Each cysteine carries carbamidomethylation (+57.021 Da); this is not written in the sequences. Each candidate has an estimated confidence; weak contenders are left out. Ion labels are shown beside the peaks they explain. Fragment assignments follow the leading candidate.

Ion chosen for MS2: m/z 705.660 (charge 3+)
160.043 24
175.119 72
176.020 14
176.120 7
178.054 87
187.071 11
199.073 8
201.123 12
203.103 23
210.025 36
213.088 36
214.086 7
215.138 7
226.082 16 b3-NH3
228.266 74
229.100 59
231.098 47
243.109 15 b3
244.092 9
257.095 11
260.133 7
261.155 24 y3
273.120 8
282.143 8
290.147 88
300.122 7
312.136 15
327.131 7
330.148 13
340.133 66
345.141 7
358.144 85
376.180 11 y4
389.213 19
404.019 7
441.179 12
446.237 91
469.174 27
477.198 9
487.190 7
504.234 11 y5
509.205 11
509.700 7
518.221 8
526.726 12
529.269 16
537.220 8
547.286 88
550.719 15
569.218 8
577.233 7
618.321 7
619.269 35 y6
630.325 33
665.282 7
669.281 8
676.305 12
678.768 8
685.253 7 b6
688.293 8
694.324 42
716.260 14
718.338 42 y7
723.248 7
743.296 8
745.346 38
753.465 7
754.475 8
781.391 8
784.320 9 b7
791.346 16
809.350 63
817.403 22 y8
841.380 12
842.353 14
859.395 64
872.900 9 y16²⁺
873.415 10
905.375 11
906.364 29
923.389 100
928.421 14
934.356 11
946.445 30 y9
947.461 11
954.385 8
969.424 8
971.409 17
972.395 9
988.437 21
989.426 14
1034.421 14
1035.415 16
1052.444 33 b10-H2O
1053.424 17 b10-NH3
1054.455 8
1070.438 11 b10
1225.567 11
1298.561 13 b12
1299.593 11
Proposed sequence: GGQQYEVQGTVEVVDQDGGK with a sodium ion in place of a proton (+21.982 Da); the site is not settled
ID confidence: tentative, 40%
Competing matches: another sequence or form (tentative, 60%)

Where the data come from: Sampled organism(s): Temnothorax nylanderi. Peptides were generated by digestion with trypsin. Setup: Q Exactive HF, HCD.